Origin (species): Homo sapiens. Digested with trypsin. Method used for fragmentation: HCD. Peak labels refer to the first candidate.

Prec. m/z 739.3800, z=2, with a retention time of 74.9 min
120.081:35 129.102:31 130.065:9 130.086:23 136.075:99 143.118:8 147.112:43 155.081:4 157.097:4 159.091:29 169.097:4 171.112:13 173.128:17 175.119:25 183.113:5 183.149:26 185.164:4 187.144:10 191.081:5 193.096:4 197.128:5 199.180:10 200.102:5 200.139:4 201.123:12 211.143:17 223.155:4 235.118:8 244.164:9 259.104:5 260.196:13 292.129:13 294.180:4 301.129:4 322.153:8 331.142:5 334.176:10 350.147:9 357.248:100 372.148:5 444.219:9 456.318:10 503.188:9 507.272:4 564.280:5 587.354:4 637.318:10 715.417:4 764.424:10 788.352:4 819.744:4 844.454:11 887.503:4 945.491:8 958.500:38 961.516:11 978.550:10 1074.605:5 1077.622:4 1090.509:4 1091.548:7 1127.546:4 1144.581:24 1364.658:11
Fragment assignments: 147.112 = y1 +K; 260.196 = y2 +I; 357.248 = y3 +P; 456.318 = y4 +V; 587.354 = y5 +M; 715.417 = y6 +Q; 844.454 = y7 +Q[+0.9840]; 958.500 = y8 +N; 1144.581 = y9 +W; 1364.658 = y11 +GY; 171.112 = b2 +LG; 334.176 = b3 +Y; 129.102 = y1-H2O; 130.086 = y1-NH3; 1127.546 = y9-NH3; 564.280 = y9-NH3²⁺; 143.118 = a2; 183.149 = internal PI-CO; 197.128 = internal VP; 211.143 = internal PI; 301.129 = internal WN; 322.153 = internal YW-CO; 350.147 = internal YW; 372.148 = internal NQ[+0.9840]Q; 503.188 = internal NQ[+0.9840]QM; 136.075 = immonium Y; 159.091 = immonium W
Sequence: LGYWNQ[+0.9840]QMVPIK (probable, 90%); alternatively LGYWNQQ[+0.9840]MVPIK (unlikely, 5%)
Organism: Homo sapiens
Stretches of unproven order: none